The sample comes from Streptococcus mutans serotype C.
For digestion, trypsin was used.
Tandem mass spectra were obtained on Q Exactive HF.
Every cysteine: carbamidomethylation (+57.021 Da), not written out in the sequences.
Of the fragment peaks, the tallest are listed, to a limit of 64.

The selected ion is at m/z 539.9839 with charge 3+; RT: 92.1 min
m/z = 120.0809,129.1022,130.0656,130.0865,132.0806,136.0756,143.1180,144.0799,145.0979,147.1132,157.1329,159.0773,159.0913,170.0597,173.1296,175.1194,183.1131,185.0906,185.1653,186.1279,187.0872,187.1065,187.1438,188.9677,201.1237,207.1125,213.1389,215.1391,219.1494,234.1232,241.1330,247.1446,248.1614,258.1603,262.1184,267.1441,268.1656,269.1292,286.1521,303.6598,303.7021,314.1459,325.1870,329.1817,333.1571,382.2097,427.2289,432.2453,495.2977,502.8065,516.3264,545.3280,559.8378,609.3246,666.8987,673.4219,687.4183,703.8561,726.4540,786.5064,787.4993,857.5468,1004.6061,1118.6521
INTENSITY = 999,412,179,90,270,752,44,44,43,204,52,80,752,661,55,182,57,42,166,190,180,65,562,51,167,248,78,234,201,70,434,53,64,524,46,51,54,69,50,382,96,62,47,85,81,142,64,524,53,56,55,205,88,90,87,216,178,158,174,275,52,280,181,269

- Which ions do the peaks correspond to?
  120.0809  imm F
159.0913  imm W
258.1603  a(2)
432.2453  y(4)
129.1022  y(1)-H2O
857.5468  y(8)
786.5064  y(7)
1118.6521  y(10)
673.4219  y(6)
545.3280  y(5)
147.1132  y(1)
1004.6061  y(9)
130.0865  y(1)-NH3
559.8378  y(10)++
666.8987  y(12)++
329.1817  int. TIN
333.1571  int. NFA
248.1614  y(2)
502.8065  y(9)++
286.1521  b(2)

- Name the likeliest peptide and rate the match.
  WVTINFALKLPSTK - 0.99

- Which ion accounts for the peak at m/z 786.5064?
  m/z 786.5064 = y(7); the last 7 residues (LKLPSTK), charge 1+.